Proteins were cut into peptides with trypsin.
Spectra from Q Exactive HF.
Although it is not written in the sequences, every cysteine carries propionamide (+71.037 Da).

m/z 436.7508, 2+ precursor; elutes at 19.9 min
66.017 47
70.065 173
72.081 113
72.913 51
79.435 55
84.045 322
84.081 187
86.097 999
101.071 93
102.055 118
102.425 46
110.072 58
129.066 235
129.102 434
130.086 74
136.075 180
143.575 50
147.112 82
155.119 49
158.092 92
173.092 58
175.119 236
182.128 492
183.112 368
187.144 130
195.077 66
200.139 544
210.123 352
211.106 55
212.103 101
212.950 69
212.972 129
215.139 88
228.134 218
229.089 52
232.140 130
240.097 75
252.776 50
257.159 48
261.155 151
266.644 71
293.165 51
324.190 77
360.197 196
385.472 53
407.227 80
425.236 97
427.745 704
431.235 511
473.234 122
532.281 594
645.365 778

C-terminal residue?
R = arginine.

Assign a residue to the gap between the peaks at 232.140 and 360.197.
The residue mass of glutamine (Q) is 128.059, which matches the gap of 128.057.

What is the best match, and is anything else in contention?
QVLTAQGR, 99%

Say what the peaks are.
  72.081 Imm-V
  84.045 Imm-Q-NH3
  86.097 Imm-L/I
  101.071 a1
  158.092 y1-NH3
  173.092 internal-TA
  175.119 y1
  187.144 internal-LT-CO
  200.139 a2
  210.123 b2-H2O
  211.106 b2-NH3
  215.139 internal-LT
  228.134 b2
  232.140 y2
  266.644 y5²⁺
  324.190 b3-NH3
  360.197 y3
  425.236 b4-NH3
  427.745 p-H2O²⁺
  431.235 y4
  532.281 y5
  645.365 y6

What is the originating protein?
Uncharacterized protein (A0AAA9T323), residues 317 to 324; it is shared, with other genes numbering 1.